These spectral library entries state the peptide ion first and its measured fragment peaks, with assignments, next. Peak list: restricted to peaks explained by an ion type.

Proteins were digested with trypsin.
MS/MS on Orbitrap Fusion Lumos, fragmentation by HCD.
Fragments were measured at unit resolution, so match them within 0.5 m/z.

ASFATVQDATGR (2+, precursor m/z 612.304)
847.5/100 y8
647.3/80 y6
918.5/69 y9
746.5/62 y7
848.5/39 y8 iso1
519.3/36 y5
288.2/33 b3-H2O
648.3/27 y6 iso1
919.5/25 y9 iso1
404.2/23 y4
333.2/21 y3
747.4/17 y7 iso1
306.2/17 b3
460.2/15 b5-H2O
630.3/14 y6-NH3
175.1/14 y1
1065.6/11 y10
559.3/8 b6-H2O
520.3/7 y5 iso1
Reliability: firm

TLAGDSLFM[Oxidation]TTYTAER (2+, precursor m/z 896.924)
187.1/100 a2
1135.6/93 y9
841.4/79 y7
988.5/69 y8
215.2/64 b2
989.5/53 y8 iso1
1136.5/48 y9 iso1
1507.7/37 y13
842.5/36 y7 iso1
639.4/34 y5
476.3/34 y4
1335.6/33 y11
268.1/31 b3-H2O
1248.7/29 y10
1508.7/25 y13 iso1
1578.8/25 y14
1579.8/24 y14 iso1
175.2/22 y1
527.3/21 b6-H2O
375.2/21 y3
Reliability: firm